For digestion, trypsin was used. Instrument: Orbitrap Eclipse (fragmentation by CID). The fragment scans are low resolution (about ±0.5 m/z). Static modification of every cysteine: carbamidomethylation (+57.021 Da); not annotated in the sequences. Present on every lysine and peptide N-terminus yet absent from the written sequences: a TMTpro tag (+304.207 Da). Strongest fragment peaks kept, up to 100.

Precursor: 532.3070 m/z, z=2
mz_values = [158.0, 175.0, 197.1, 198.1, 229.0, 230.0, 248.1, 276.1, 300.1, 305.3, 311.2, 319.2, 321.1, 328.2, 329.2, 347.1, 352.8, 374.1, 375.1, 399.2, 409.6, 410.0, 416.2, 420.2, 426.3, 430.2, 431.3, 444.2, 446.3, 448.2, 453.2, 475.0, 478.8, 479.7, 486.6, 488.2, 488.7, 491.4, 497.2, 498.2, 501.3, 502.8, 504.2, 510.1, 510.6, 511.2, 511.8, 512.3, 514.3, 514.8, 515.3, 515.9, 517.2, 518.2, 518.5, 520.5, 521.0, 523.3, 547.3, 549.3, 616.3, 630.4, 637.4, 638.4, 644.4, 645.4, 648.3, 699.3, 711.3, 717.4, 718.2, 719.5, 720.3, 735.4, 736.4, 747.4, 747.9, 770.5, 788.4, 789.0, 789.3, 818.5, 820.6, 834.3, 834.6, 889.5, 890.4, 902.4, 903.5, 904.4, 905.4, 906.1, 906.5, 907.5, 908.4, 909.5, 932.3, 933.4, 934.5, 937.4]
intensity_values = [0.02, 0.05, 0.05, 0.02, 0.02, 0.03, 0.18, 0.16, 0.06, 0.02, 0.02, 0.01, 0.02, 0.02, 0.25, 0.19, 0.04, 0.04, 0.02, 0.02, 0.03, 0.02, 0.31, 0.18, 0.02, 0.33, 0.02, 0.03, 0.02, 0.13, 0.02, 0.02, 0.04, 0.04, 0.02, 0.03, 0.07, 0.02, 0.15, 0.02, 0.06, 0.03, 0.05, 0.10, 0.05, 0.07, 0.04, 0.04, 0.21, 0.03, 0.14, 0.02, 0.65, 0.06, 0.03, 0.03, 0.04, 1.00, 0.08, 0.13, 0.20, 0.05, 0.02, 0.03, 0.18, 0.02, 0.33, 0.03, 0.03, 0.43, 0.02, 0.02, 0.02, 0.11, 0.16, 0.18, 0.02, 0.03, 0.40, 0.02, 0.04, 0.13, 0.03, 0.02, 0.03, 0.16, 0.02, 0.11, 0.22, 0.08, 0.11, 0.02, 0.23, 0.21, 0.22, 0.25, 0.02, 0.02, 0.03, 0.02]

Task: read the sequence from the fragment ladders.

The precursor at m/z 532.3070 with charge 2+ has a neutral mass of 1062.599 Da.

y series read C-terminus first; origin at water plus a proton (19.018):
y1 175.0: +156.0 = R
y 416.2: +241.2 = a gap (could be L/I + Q, in either order)
y 515.3: +99.1 = V
y 644.4: +129.1 = E
Taking the last y ion from MH+ leaves 419.2 = D with the terminal +304.21

Reading the b ions from the N-terminus, with a proton (1.007) as the start:
b1 420.2: +419.2 = D with the terminal +304.21
b2 549.3: +129.1 = E
b3 648.3: +99.0 = V
b4 747.4: +99.1 = V
b5 818.5: +71.1 = A
b6 889.5: +71.0 = A
Remaining mass between the last b ion and MH+ - H2O: 156.1 = R

The match is the peptide DEVVAAR. Its calculated mass is 1062.599 Da.

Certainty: 99%
Identified fragments:
y1 +R 175.0
y4 +VAA 416.2
y5 +V 515.3
y6 +E 644.4
b1 +D 420.2
b2 +E 549.3
b3 +V 648.3
b4 +V 747.4
b5 +A 818.5
b6 +A 889.5
y3-NH3 300.1
b3-H2O 630.4
parent-H2O++ 523.3
y6 isotope 645.4
b6 isotope 890.4